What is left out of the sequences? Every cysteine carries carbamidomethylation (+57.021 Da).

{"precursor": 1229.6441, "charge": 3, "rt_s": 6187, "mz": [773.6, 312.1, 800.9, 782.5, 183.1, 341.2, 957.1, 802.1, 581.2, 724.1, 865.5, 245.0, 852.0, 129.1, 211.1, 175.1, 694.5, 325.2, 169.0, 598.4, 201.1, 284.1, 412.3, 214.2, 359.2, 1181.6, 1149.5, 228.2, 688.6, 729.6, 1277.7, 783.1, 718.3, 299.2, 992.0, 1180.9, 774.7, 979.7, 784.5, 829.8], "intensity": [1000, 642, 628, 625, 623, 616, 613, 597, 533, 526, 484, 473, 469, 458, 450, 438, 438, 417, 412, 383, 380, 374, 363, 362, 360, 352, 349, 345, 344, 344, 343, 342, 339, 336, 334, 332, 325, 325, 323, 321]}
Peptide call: QIDELSQRYDVTDVLPLTPVQQGLLFHSTFAR
Conf.: tentative, 60%
Also possible: none of these [tentative, 40%]
Observed mass: 3685.910 Da
Labelled peaks:
* 175.1 = y1
* 214.2 = a2
* 228.2 = y2-18
* 581.2 = y5
* 718.3 = y6
* 782.5 = b13(2+)
* 865.5 = y7
* 1149.5 = y30(3+)
* 1277.7 = y23(2+)

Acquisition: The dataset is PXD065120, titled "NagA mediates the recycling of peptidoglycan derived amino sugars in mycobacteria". Biological source: Mycolicibacterium smegmatis. Recorded for this sample: material: whole cells; medium: Middlebrook 7H9; time: mid-exponential phase (OD600 0.8); genotype: wild type. Protein digestion was performed with trypsin. Instrument for these spectra: Orbitrap Fusion. MS2 resolution: low (0.5 m/z tolerance).